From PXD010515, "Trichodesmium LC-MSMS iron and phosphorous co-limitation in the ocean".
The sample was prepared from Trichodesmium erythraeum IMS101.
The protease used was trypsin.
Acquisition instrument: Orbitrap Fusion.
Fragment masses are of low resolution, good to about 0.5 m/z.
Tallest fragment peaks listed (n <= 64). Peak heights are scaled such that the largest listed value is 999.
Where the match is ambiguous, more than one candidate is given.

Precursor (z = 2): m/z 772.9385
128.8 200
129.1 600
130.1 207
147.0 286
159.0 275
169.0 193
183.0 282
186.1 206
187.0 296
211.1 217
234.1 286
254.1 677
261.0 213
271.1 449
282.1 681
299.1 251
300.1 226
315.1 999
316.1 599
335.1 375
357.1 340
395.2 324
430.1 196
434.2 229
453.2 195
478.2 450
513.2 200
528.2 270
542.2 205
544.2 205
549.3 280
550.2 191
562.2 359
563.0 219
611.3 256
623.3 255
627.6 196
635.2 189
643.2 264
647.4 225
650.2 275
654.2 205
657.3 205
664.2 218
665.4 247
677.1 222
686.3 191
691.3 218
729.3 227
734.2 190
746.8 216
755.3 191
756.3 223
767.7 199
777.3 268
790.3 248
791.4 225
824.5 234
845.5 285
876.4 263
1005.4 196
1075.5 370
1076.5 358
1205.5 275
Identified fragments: y1 +K at 147.0, y2 +S at 234.1, y3 +T at 335.1, y4 +V at 434.2, y5 +Q at 562.2, y6 +D at 677.1, y7 +I at 790.3, y9 +WV at 1075.5, b6 at 755.3, y1-H2O at 129.1, y5-H2O at 544.2, b2-NH3 at 211.1, b4-NH3 at 453.2, Imm-W at 159.0
Peptide: KVIEWVIDQVTSK
Estimated probability: 99%
Elemental formula: C71H117N17O21
Share of listed intensity explained: 22%
Cleavages seen: 8 of 12
Source protein: Glutathione synthetase (gshB, Q10X16)
Location: 311-323
Taxon: Trichodesmium erythraeum